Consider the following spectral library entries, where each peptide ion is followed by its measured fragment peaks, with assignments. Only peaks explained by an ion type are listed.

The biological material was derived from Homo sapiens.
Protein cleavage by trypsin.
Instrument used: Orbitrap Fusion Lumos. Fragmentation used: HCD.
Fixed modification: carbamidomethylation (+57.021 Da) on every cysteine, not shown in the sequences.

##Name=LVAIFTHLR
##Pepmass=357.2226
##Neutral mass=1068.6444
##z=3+
        m/z intensidade  atribuição
    157.133        4178 AI-CO internal
    171.113         652 VA internal
    175.119         822          y1
    185.128        3278 AI internal
    185.165        7193          a2
    213.135         491        y3++
    213.159        1523          b2
    288.203         819          y2
    337.192        2471        y5++
    393.734        3230        y6++
    420.247         662    y7-H2O++
    425.262         481          y3
    429.252        5490        y7++
    526.309        3018          y4
    673.377        9999          y5
    786.465        1004          y6
Confidence: high

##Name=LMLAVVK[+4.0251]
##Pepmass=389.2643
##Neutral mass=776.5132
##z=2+
        m/z intensidade  atribuição
    151.138         685          y1
    217.137        5766          a2
    245.132        2727          b2
    250.206         961          y2
    284.197        1086 LAV internal
    316.169         247 MLA internal
    349.275         392          y3
    383.265         328 LAVV internal
    420.312         666          y4
    533.393        9999          y5
    664.430        4772          y6
Confidence: high

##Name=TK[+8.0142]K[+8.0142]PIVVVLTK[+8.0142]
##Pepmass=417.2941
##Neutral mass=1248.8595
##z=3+
        m/z intensidade  atribuição
    256.175        4969          y2
    284.202        3360        y5++
    342.243        4062        b6++
    369.260        5423          y3
    468.327        6338          y4
    567.396        9999          y5
    666.464        3502          y6
    881.616        2562          b8
Confidence: high

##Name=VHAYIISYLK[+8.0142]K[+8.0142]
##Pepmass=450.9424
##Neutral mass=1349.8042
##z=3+
        m/z intensidade  atribuição
    155.127        1948          y1
    237.134        2549          b2
    291.236        1977          y2
    308.172        1185          b3
    327.712        1554        y5++
    404.321        1393          y3
    471.235        4783          b4
    485.250        1934 HAYI internal
    556.324        2554          a5
    557.845        1626        y9++
    567.382        1757          y4
    584.319        9999          b5
    654.416        9017          y5
    767.499        1250          y6
Confidence: high